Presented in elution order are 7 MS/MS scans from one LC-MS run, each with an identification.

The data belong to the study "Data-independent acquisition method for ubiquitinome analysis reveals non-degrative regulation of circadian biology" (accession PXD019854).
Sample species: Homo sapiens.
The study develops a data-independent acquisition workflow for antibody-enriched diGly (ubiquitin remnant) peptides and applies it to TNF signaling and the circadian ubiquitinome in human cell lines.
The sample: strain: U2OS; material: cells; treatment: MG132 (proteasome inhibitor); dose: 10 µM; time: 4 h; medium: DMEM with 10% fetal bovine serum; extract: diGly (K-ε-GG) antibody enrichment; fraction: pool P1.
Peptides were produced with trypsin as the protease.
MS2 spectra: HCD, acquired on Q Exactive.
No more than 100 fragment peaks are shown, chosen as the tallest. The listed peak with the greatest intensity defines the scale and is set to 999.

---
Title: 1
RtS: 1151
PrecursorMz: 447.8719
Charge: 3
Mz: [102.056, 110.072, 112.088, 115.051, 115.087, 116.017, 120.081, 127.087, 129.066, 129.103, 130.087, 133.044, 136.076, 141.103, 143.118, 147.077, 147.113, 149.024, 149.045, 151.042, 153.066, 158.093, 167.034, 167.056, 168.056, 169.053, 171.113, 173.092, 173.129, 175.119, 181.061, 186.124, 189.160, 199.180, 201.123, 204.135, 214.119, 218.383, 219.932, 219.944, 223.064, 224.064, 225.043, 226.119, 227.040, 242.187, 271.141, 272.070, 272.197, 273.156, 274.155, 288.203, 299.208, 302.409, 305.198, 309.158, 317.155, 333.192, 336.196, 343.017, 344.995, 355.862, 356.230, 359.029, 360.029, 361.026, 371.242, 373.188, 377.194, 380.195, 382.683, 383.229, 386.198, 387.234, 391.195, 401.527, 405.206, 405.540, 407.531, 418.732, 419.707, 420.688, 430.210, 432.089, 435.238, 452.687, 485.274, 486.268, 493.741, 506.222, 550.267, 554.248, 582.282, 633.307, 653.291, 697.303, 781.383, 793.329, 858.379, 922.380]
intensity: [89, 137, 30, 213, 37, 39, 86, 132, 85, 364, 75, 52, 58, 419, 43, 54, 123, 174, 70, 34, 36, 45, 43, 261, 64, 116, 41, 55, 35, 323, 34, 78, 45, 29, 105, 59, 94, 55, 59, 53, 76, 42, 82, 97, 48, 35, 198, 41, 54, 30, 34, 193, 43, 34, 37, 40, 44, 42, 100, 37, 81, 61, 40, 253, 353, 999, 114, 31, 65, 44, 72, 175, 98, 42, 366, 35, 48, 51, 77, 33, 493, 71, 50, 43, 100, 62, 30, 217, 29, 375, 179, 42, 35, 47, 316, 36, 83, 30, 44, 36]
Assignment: LK(+114.04)EC(+57.02)M(+15.99)DM(+15.99)LR
Estimated confidence: fairly confident
Precursor mass error: +3.9 ppm; Order taken from the database: L1-K2
Interpreted peaks: imm E = 102.056 | imm R-NH3 = 112.088 | imm C(cam) = 133.044 | y1-NH3 = 158.093 | y1 = 175.119 | y2 = 288.203 | b2 = 356.230 | y3-CH4SO = 371.242 | y3 = 435.238 | b3 = 485.274 | y4-CH4SO = 486.268 | y4 = 550.267 | y5-CH4SO = 633.307 | y5 = 697.303 | y6-CH4SO = 793.329 | y7-CH4SO = 922.380

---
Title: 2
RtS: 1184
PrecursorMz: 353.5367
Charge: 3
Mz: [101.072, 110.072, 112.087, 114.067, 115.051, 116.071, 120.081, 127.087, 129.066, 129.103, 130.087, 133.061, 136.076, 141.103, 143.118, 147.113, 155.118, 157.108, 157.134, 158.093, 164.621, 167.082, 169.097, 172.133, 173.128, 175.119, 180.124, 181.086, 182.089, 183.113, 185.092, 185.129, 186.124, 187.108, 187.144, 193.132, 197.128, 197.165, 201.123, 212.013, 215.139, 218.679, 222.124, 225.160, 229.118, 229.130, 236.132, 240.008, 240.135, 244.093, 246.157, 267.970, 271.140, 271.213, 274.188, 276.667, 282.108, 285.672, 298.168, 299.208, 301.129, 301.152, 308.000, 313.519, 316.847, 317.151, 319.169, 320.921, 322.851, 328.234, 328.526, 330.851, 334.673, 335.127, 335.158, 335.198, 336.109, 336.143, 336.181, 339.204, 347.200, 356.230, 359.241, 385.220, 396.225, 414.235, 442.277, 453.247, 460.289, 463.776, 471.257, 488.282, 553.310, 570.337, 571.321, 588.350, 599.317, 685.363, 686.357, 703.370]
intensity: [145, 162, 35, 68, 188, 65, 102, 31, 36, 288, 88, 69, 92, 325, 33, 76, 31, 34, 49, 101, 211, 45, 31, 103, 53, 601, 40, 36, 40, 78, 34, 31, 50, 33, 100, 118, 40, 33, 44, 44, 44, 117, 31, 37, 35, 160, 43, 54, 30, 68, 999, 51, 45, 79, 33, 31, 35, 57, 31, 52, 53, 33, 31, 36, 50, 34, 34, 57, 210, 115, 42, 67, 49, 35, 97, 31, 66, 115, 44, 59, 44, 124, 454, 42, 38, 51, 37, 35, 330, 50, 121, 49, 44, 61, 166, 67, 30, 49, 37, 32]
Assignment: K(+114.04)LDQTIAR
Estimated confidence: confident
Precursor mass error: +0.2 ppm; Order taken from the database: K1-L2
Interpreted peaks: imm Q = 101.072 | imm R-NH3 = 112.087 | y1-H2O = 157.108 | IA-CO internal = 157.134 | y1-NH3 = 158.093 | y1 = 175.119 | y3++ = 180.124 | IA internal = 185.129 | TI-CO internal = 187.144 | TI-H2O internal = 197.128 | LD-CO internal = 201.123 | TI internal = 215.139 | LD internal = 229.118 | y2-NH3 = 229.130 | b3++ = 236.132 | DQ internal = 244.093 | y2 = 246.157 | y5-H2O++ = 285.672 | a2 = 328.234 | b2-NH3 = 339.204 | b2 = 356.230 | y3 = 359.241 | QTIA internal = 414.235 | y4-H2O = 442.277 | b3-H2O = 453.247 | y4 = 460.289 | b3 = 471.257 | y5-H2O = 570.337 | y5-NH3 = 571.321 | y5 = 588.350 | b4 = 599.317 | y6-H2O = 685.363 | y6 = 703.370

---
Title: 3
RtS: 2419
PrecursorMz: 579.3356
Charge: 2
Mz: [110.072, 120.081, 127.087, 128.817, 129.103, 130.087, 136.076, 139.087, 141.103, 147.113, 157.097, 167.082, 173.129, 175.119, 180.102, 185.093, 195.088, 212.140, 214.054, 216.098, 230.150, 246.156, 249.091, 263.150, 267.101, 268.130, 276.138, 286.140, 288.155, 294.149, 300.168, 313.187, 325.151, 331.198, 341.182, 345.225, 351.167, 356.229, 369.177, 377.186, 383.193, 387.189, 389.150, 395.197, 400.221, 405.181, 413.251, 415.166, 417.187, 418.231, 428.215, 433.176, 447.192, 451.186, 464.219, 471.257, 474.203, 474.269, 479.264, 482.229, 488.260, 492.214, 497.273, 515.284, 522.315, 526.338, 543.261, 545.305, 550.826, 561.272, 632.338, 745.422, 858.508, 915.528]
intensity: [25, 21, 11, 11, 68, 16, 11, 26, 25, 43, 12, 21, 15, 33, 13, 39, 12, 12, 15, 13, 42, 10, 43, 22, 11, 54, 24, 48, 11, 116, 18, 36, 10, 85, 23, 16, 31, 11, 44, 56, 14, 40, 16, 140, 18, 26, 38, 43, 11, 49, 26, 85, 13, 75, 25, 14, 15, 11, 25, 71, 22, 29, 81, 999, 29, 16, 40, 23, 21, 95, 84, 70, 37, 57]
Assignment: K(+114.04)GLLSAEVAR
Estimated confidence: fairly confident
Precursor mass error: +0.2 ppm; Order taken from the database: none
Interpreted peaks: y1 = 175.119 | y2 = 246.156 | b2 = 300.168 | y3 = 345.225 | b3 = 413.251 | y4 = 474.269 | b4 = 526.338 | y5 = 545.305 | y6 = 632.338 | y7 = 745.422 | y8 = 858.508 | y9 = 915.528

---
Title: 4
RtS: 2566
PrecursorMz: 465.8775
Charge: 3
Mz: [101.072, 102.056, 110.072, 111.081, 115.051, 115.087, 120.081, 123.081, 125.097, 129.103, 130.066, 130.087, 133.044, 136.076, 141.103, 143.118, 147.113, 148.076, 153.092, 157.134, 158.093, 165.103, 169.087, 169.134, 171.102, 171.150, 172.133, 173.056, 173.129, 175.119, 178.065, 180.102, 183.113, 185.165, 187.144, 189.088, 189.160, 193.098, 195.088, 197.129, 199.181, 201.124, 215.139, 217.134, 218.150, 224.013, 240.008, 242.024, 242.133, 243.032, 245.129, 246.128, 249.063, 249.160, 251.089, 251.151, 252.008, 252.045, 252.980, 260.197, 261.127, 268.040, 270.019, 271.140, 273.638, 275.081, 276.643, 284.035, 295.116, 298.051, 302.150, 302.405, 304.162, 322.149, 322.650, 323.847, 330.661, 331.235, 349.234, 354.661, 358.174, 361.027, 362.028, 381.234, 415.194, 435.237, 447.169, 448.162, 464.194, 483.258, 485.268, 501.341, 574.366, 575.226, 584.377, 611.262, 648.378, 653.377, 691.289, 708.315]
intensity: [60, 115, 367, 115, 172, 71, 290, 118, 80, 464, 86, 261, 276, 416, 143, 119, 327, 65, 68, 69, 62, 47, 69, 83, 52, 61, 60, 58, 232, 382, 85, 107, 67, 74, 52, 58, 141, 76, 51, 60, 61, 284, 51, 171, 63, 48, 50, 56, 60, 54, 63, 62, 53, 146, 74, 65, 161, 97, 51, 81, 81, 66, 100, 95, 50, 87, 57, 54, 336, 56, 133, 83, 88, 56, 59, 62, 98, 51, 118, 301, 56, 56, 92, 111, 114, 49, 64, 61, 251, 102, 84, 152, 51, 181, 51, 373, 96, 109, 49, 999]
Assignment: DGK(+114.04)C(+57.02)IPFC(+57.02)ER
Estimated confidence: confident
Precursor mass error: +2.6 ppm; Order taken from the database: D1-G2
Interpreted peaks: imm E = 102.056 | imm F = 120.081 | imm C(cam) = 133.044 | y1-NH3 = 158.093 | b2 = 173.056 | y1 = 175.119 | y2 = 304.162 | y5++ = 354.661 | b3 = 415.194 | y3-NH3 = 447.169 | y3 = 464.194 | b4 = 575.226 | y4 = 611.262 | y5-NH3 = 691.289 | y5 = 708.315

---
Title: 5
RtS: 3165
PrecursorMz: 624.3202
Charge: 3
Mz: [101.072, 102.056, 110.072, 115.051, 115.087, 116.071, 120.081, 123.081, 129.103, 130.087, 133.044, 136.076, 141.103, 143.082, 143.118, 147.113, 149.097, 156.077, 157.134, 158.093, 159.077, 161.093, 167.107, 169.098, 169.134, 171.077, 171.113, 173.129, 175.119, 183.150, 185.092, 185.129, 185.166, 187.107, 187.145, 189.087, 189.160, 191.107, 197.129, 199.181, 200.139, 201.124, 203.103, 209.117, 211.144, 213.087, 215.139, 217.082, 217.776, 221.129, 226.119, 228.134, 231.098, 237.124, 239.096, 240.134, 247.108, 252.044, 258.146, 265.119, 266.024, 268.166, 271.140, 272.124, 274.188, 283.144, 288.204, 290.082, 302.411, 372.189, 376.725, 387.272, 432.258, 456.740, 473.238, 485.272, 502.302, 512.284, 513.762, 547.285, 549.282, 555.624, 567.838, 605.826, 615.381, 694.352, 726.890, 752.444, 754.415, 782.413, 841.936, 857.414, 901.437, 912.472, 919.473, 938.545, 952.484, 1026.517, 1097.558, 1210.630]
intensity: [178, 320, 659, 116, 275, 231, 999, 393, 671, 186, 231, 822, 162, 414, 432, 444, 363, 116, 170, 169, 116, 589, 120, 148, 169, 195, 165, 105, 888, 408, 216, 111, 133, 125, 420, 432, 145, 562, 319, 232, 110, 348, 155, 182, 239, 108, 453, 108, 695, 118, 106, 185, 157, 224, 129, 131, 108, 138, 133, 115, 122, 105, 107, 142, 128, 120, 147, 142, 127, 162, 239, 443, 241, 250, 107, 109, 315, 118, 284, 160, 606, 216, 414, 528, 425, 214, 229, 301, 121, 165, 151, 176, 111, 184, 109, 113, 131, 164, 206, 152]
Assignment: TSTEK(+114.04)LANC(+57.02)HLDLVR
Estimated confidence: confident
Precursor mass error: +1.1 ppm; Order taken from the database: T1-S2, T3-E4
Interpreted peaks: imm E = 102.056 | imm H = 110.072 | imm C(cam) = 133.044 | y1-NH3 = 158.093 | a2 = 161.093 | b2-H2O = 171.077 | y1 = 175.119 | b2 = 189.087 | b3-H2O = 272.124 | y2 = 274.188 | y6++ = 376.725 | y3 = 387.272 | y7++ = 456.740 | TEK(+114.04) internal = 473.238 | y4-NH3 = 485.272 | y4 = 502.302 | y8++ = 513.762 | y9++ = 549.282 | y10++ = 605.826 | y5 = 615.381 | y11++ = 726.890 | y6 = 752.444 | y12-H2O++ = 782.413 | y13++ = 841.936 | y7 = 912.472 | y8 = 1026.517 | y9 = 1097.558 | y10 = 1210.630

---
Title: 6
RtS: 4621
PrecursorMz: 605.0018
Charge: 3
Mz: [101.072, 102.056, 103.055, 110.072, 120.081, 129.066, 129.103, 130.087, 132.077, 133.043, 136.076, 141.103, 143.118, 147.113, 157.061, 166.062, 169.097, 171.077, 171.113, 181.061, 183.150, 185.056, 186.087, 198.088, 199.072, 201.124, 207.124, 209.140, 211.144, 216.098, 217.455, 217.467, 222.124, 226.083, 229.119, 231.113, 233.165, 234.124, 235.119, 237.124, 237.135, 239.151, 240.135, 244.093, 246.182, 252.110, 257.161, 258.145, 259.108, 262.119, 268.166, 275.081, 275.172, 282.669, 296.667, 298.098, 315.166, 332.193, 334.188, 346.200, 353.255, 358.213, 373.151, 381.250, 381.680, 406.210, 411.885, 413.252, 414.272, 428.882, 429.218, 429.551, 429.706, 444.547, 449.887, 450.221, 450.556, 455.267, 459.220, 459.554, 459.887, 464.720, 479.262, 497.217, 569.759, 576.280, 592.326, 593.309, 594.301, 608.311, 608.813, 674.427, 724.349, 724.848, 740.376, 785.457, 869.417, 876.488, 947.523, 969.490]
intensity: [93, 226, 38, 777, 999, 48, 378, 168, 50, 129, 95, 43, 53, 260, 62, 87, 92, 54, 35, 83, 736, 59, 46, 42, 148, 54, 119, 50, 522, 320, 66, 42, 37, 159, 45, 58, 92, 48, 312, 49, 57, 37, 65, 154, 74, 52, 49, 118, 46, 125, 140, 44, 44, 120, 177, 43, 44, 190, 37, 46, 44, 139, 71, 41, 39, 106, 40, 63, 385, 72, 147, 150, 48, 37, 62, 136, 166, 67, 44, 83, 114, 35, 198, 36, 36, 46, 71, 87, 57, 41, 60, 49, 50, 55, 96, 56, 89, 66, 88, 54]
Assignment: NEPIGLK(+114.04)ASDFLPAVK
Estimated confidence: fairly confident
Precursor mass error: +3.0 ppm; Order taken from the database: N1-E2, P3-K7, S9-D10, F11-L12, P13-A14
Interpreted peaks: imm E = 102.056 | imm F = 120.081 | y1-H2O = 129.103 | y1-NH3 = 130.087 | y1 = 147.113 | a2 = 216.098 | b2-H2O = 226.083 | b2 = 244.093 | y2 = 246.182 | PIG internal = 268.166 | FLP internal = 358.213 | PIGL internal = 381.250 | GLK(+114.04) internal = 413.252 | y4 = 414.272 | y6 = 674.427 | b13-NH3++ = 740.376 | y14++ = 785.457 | y8 = 876.488 | y9 = 947.523

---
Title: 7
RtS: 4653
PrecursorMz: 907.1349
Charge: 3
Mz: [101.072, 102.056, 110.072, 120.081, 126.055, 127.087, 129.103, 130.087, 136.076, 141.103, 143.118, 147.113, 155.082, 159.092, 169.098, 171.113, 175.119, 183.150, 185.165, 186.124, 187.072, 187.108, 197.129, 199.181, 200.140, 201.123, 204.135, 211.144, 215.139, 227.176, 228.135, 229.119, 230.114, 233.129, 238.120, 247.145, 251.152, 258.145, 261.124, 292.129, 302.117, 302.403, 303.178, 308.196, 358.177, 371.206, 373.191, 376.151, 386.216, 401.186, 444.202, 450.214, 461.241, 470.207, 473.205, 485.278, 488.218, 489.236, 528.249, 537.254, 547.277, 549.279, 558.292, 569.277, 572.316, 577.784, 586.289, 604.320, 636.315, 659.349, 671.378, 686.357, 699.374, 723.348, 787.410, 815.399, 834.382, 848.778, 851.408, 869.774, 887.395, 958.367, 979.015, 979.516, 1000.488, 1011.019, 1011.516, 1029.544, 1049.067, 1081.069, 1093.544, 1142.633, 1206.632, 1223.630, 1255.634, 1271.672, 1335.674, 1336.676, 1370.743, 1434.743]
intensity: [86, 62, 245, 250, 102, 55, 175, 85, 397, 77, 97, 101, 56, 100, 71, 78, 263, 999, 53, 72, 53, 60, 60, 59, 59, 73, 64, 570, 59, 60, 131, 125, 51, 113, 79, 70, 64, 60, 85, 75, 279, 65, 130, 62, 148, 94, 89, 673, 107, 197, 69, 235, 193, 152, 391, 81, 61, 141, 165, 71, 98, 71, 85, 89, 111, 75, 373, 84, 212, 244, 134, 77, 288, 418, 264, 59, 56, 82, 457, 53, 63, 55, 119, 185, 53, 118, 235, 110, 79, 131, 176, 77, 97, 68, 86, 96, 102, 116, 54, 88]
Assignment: LPPYDIPGM(+15.99)VSVVELK(+114.04)QSSVM(+15.99)QR
Estimated confidence: confident
Precursor mass error: +4.0 ppm; Order taken from the database: L1-P2, Y4-D5, P7-M9, V10-V12
Interpreted peaks: imm Q = 101.072 | imm E = 102.056 | imm Y = 136.076 | y1 = 175.119 | a2 = 183.150 | b2 = 211.144 | PGM(+15.99) internal = 302.117 | y2 = 303.178 | b3 = 308.196 | PPY internal = 358.177 | PYD internal = 376.151 | y3-CH4SO = 386.216 | PGM(+15.99)V internal = 401.186 | y3 = 450.214 | PPYD internal = 473.205 | PGM(+15.99)VS internal = 488.218 | PYDI internal = 489.236 | y8++ = 547.277 | y4 = 549.279 | a5 = 558.292 | y5-CH4SO = 572.316 | b5 = 586.289 | y5 = 636.315 | y6-CH4SO = 659.349 | a6 = 671.378 | b6 = 699.374 | y6 = 723.348 | y7-CH4SO = 787.410 | y7-NH3 = 834.382 | y7 = 851.408 | y17-CH4SO++ = 979.015 | y17-CH4SO++ isotope = 979.516 | b9 = 1000.488 | y17++ = 1011.019 | y17++ isotope = 1011.516 | y8-CH4SO = 1029.544 | y8 = 1093.544 | y9-CH4SO = 1142.633 | y9 = 1206.632 | y10-CH4SO = 1271.672 | y10 = 1335.674 | y10 isotope = 1336.676 | y11-CH4SO = 1370.743 | y11 = 1434.743